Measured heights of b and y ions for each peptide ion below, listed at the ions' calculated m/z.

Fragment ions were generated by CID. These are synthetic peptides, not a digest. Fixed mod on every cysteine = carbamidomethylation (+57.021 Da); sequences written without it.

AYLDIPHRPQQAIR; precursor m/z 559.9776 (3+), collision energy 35
• 175.119: 1 "y1"
• 180.124: 1 "y3++"
• 235.108: 13 "b2"
• 244.153: 1 "y4++"
• 288.203: 1 "y2"
• 308.182: 1 "y5++"
• 348.192: 4 "b3"
• 359.240: 1 "y3"
• 434.759: 5 "y7++"
• 463.219: 17 "b4"
• 483.761: 5 "b8++"
• 487.299: 1 "y4"
• 503.289: 6 "y8++"
• 532.288: 3 "b9++"
• 551.815: 83 "y9++"
• 576.303: 7 "b5"
• 596.317: 1 "b10++"
• 608.357: 30 "y10++"
• 615.357: 2 "y5"
• 660.346: 1 "b11++"
• 665.871: 44 "y11++"
• 673.356: 1 "b6"
• 695.865: 1 "b12++"
• 712.410: 4 "y6"
• 722.413: 100 "y12++"
• 752.407: 1 "b13++"
• 803.944: 2 "y13++"
• 810.414: 1 "b7"
• 868.511: 1 "y7"
• 966.516: 1 "b8"
• 1005.570: 1 "y8"
• 1102.623: 1 "y9"

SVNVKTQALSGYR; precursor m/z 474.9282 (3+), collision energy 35
• 175.119: 1 "y1"
• 187.108: 14 "b2"
• 241.622: 2 "y4++"
• 298.164: 4 "y5++"
• 301.151: 2 "b3"
• 333.682: 1 "y6++"
• 338.182: 1 "y2"
• 379.214: 1 "b7++"
• 395.204: 7 "y3"
• 397.711: 1 "y7++"
• 400.219: 3 "b4"
• 414.732: 6 "b8++"
• 448.235: 2 "y8++"
• 482.236: 22 "y4"
• 512.283: 7 "y9++"
• 514.790: 7 "b10++"
• 528.314: 1 "b5"
• 543.301: 1 "b11++"
• 561.817: 10 "y10++"
• 595.320: 4 "y5"
• 618.838: 100 "y11++"
• 629.362: 1 "b6"
• 666.357: 2 "y6"
• 668.373: 1 "y12++"
• 757.420: 1 "b7"
• 794.416: 1 "y7"
• 828.457: 5 "b8"
• 895.463: 1 "y8"
• 941.541: 1 "b9"

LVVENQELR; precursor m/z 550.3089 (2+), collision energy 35
• 175.119: 4 "y1"
• 213.160: 30 "b2"
• 288.203: 11 "y2"
• 312.228: 9 "b3"
• 330.177: 1 "y5++"
• 394.698: 1 "y6++"
• 417.246: 9 "y3"
• 441.271: 7 "b4"
• 444.233: 68 "y7++"
• 493.767: 7 "y8++"
• 545.304: 3 "y4"
• 555.314: 1 "b5"
• 659.347: 28 "y5"
• 683.372: 2 "b6"
• 788.390: 40 "y6"
• 812.415: 4 "b7"
• 887.458: 100 "y7"
• 925.499: 4 "b8"
• 986.527: 1 "y8"

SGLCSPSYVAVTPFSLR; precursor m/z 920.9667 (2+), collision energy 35
• 258.145: 1 "b3"
• 288.203: 1 "y2"
• 375.235: 2 "y3"
• 418.175: 2 "b4"
• 495.293: 1 "y9++"
• 505.208: 4 "b5"
• 522.303: 1 "y4"
• 602.260: 1 "b6"
• 619.356: 54 "y5"
• 620.340: 18 "y11++"
• 668.867: 2 "y12++"
• 689.292: 2 "b7"
• 712.383: 2 "y13++"
• 720.404: 100 "y6"
• 792.398: 5 "y14++"
• 819.472: 16 "y7"
• 848.940: 1 "y15++"
• 852.356: 7 "b8"
• 877.451: 1 "y16++"
• 890.509: 43 "y8"
• 951.424: 17 "b9"
• 989.578: 19 "y9"
• 1022.461: 9 "b10"
• 1121.530: 44 "b11"
• 1152.641: 5 "y10"
• 1222.577: 21 "b12"
• 1239.673: 2 "y11"
• 1319.630: 1 "b13"
• 1336.726: 34 "y12"
• 1423.758: 10 "y13"
• 1466.698: 2 "b14"
• 1553.730: 1 "b15"
• 1583.789: 1 "y14"
• 1666.815: 1 "b16"

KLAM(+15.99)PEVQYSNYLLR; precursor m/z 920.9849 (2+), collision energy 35
• 288.203: 1 "y2"
• 313.223: 1 "b3"
• 393.215: 1 "b7++"
• 401.287: 3 "y3"
• 457.244: 1 "b8++"
• 460.259: 6 "b4"
• 557.312: 1 "b5"
• 564.350: 4 "y4"
• 578.311: 1 "y9++"
• 582.292: 1 "b10++"
• 639.313: 1 "b11++"
• 678.393: 5 "y5"
• 686.354: 4 "b6"
• 691.359: 25 "y11++"
• 720.845: 1 "b12++"
• 764.877: 3 "y12++"
• 765.425: 21 "y6"
• 777.387: 1 "b13++"
• 785.423: 5 "b7"
• 800.395: 2 "y13++"
• 833.929: 1 "b14++"
• 913.481: 3 "b8"
• 928.489: 19 "y7"
• 1056.547: 31 "y8"
• 1076.544: 3 "b9"
• 1155.616: 20 "y9"
• 1163.577: 1 "b10"
• 1277.620: 1 "b11"
• 1284.658: 4 "y10"
• 1381.711: 100 "y11"
• 1440.683: 2 "b12"
• 1528.746: 5 "y12"
• 1553.767: 2 "b13"
• 1599.784: 5 "y13"
• 1666.851: 2 "b14"
• 1712.868: 2 "y14"

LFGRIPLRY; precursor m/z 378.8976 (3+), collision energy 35
• 182.081: 1 "y1"
• 237.645: 1 "b4++"
• 261.160: 9 "b2"
• 274.663: 3 "y4++"
• 294.187: 2 "b5++"
• 318.181: 1 "b3"
• 331.205: 1 "y5++"
• 338.182: 1 "y2"
• 342.713: 1 "b6++"
• 399.255: 1 "b7++"
• 409.256: 1 "y6++"
• 437.767: 100 "y7++"
• 451.266: 1 "y3"
• 474.282: 1 "b4"
• 477.306: 1 "b8++"
• 511.301: 40 "y8++"
• 548.319: 3 "y4"
• 587.366: 1 "b5"
• 661.403: 1 "y5"

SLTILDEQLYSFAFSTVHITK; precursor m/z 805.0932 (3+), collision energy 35
• 248.160: 1 "y2"
• 299.190: 1 "y5++"
• 302.171: 3 "b3"
• 361.245: 2 "y3"
• 393.229: 1 "y7++"
• 415.255: 4 "b4"
• 498.303: 4 "y4"
• 502.282: 2 "y9++"
• 528.339: 6 "b5"
• 597.372: 1 "y5"
• 619.332: 4 "y11++"
• 643.366: 4 "b6"
• 698.420: 6 "y6"
• 700.864: 5 "y12++"
• 757.406: 11 "y13++"
• 772.409: 8 "b7"
• 785.452: 5 "y7"
• 821.435: 7 "y14++"
• 885.957: 17 "y15++"
• 900.467: 2 "b8"
• 932.520: 4 "y8"
• 943.470: 74 "y16++"
• 1000.012: 100 "y17++"
• 1003.557: 3 "y9"
• 1013.551: 2 "b9"
• 1056.554: 37 "y18++"
• 1083.560: 1 "b19++"
• 1107.078: 60 "y19++"
• 1134.083: 4 "b20++"
• 1150.625: 3 "y10"
• 1163.620: 1 "y20++"
• 1176.615: 2 "b10"
• 1237.658: 2 "y11"
• 1263.647: 1 "b11"
• 1400.721: 1 "y12"
• 1410.715: 1 "b12"
• 1481.752: 1 "b13"
• 1513.805: 1 "y13"
• 1816.900: 1 "b16"

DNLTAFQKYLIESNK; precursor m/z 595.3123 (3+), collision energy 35
• 230.077: 14 "b2"
• 239.119: 1 "y4++"
• 261.156: 2 "y2"
• 295.661: 5 "y5++"
• 343.161: 7 "b3"
• 348.188: 12 "y3"
• 352.203: 2 "y6++"
• 433.735: 1 "y7++"
• 444.209: 5 "b4"
• 477.230: 34 "y4"
• 515.246: 3 "b5"
• 541.269: 15 "b9++"
• 561.811: 4 "y9++"
• 590.314: 25 "y5"
• 597.811: 1 "b10++"
• 635.346: 22 "y10++"
• 654.353: 21 "b11++"
• 662.314: 3 "b6"
• 670.864: 43 "y11++"
• 703.398: 17 "y6"
• 718.875: 13 "b12++"
• 721.388: 100 "y12++"
• 777.930: 64 "y13++"
• 790.373: 2 "b7"
• 819.412: 2 "b14++"
• 834.951: 1 "y14++"
• 866.462: 6 "y7"
• 918.468: 4 "b8"
• 994.557: 1 "y8"
• 1081.531: 5 "b9"
• 1194.615: 4 "b10"
• 1307.699: 1 "b11"

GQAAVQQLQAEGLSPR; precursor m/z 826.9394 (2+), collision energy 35
• 257.124: 3 "b3"
• 272.172: 28 "y2"
• 328.162: 7 "b4"
• 359.204: 90 "y3"
• 427.230: 22 "b5"
• 429.227: 2 "y8++"
• 472.288: 15 "y4"
• 529.309: 92 "y5"
• 555.289: 15 "b6"
• 613.828: 5 "y11++"
• 658.352: 52 "y6"
• 663.362: 5 "y12++"
• 683.347: 22 "b7"
• 729.389: 77 "y7"
• 734.399: 24 "y14++"
• 796.431: 54 "b8"
• 798.429: 13 "y15++"
• 857.448: 80 "y8"
• 924.490: 32 "b9"
• 970.532: 55 "y9"
• 995.527: 28 "b10"
• 1098.590: 43 "y10"
• 1124.569: 56 "b11"
• 1181.591: 11 "b12"
• 1226.649: 82 "y11"
• 1294.675: 100 "b13"
• 1325.717: 24 "y12"
• 1381.707: 39 "b14"
• 1396.754: 7 "y13"
• 1467.791: 3 "y14"
• 1478.760: 2 "b15"

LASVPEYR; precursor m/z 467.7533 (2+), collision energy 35
• 175.119: 1 "y1"
• 185.128: 16 "b2"
• 272.160: 5 "b3"
• 282.642: 7 "y4++"
• 332.177: 1 "y5++"
• 338.182: 4 "y2"
• 371.229: 19 "b4"
• 375.693: 1 "y6++"
• 411.211: 1 "y7++"
• 468.282: 1 "b5"
• 564.278: 100 "y4"
• 597.324: 1 "b6"
• 663.346: 6 "y5"
• 750.378: 55 "y6"
• 760.388: 1 "b7"
• 821.415: 3 "y7"

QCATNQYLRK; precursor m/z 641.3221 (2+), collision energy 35
• 289.096: 9 "b2"
• 303.214: 18 "y2"
• 354.214: 1 "y5++"
• 360.134: 6 "b3"
• 411.235: 3 "y6++"
• 416.298: 16 "y3"
• 461.759: 8 "y7++"
• 497.277: 12 "y8++"
• 568.269: 100 "b9++"
• 575.224: 5 "b5"
• 577.293: 18 "y9++"
• 579.361: 32 "y4"
• 703.283: 1 "b6"
• 707.420: 18 "y5"
• 821.463: 23 "y6"
• 866.346: 3 "b7"
• 922.510: 26 "y7"
• 979.430: 3 "b8"
• 993.548: 38 "y8"
• 1135.531: 6 "b9"
• 1153.578: 7 "y9"

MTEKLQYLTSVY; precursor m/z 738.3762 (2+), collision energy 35
• 233.095: 1 "b2"
• 281.150: 15 "y2"
• 362.138: 2 "b3"
• 366.191: 1 "b6++"
• 368.182: 14 "y3"
• 469.229: 36 "y4"
• 490.233: 27 "b4"
• 504.265: 15 "b8++"
• 554.789: 20 "b9++"
• 582.313: 47 "y5"
• 598.305: 22 "b10++"
• 603.317: 29 "b5"
• 622.332: 9 "y10++"
• 647.839: 100 "b11++"
• 672.856: 4 "y11++"
• 731.376: 39 "b6"
• 745.377: 7 "y6"
• 873.435: 11 "y7"
• 894.439: 42 "b7"
• 986.519: 4 "y8"
• 1007.523: 96 "b8"
• 1108.571: 56 "b9"
• 1114.614: 4 "y9"
• 1195.603: 19 "b10"
• 1294.671: 11 "b11"
• 1344.705: 4 "y11"